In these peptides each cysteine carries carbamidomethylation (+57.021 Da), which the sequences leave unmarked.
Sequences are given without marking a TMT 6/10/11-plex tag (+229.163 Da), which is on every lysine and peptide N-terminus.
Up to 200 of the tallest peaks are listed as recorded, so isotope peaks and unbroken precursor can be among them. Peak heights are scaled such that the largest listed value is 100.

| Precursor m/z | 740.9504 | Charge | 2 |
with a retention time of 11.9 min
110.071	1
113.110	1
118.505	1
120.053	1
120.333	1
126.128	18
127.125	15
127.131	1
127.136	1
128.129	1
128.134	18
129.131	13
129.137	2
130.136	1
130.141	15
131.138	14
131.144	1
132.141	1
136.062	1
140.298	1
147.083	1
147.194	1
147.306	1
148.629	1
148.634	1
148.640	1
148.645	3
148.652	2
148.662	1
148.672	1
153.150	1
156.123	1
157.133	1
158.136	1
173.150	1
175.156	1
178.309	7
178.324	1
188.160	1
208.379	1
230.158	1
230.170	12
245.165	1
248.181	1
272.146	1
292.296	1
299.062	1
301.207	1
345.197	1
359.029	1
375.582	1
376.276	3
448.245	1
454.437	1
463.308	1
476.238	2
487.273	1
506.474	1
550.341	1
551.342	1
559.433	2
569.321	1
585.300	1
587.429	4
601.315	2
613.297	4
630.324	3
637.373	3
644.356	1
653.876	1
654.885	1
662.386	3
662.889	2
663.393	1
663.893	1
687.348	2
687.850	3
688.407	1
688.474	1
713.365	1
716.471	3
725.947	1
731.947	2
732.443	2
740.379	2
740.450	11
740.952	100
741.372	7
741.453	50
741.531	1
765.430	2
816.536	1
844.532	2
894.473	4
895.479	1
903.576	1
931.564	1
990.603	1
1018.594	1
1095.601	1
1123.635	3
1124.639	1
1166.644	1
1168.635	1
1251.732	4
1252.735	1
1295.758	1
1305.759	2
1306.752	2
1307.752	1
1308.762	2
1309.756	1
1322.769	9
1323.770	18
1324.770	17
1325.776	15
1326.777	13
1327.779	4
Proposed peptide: KEQSSSK (high, 99%)
Modified residues: only the fixed ones; Molecular formula: C55[13C]12H116N13[15N]3O20; Calculated mass: 1479.8865 Da; Bond coverage: 6 of 6; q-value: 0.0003; Precursor neutral mass: 1479.886 Da; Order taken from the database: none
Annotation: 740.952 [p++], 741.453 [p++ iso1], 128.134 [reporter ion], 126.128 [reporter ion], 127.125 [reporter ion], 130.141 [reporter ion], 131.138 [reporter ion], 129.131 [reporter ion], 230.170 [whole tag], 587.429 [b1], 894.473 [y6], 716.471 [b2], 637.373 [y4], 376.276 [y1], 844.532 [b3], 559.433 [a1], 732.443 [p-NH3++], 731.947 [p-H2O++], 765.430 [y5], 129.137 [reporter ion], 127.131 [reporter ion], 816.536 [a3], 550.341 [y3], 688.474 [a2], 128.129 [reporter ion], 931.564 [b4], 130.136 [reporter ion], 1018.594 [b5], 463.308 [y2], 551.342 [y3 iso1], 895.479 [y6 iso1], 990.603 [a5], 131.144 [reporter ion], 132.141 [reporter ion iso1], 127.136 [reporter ion]

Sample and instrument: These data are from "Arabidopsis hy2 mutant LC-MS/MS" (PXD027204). This sample is of Arabidopsis thaliana origin. Conditions of this sample: strain: Col-4; material: seedlings; genotype: wild type; medium: half-strength Murashige and Skoog, 1% sucrose, agar; fraction: 5. The proteins had been digested by trypsin. Instrument: Orbitrap Fusion Lumos, HCD.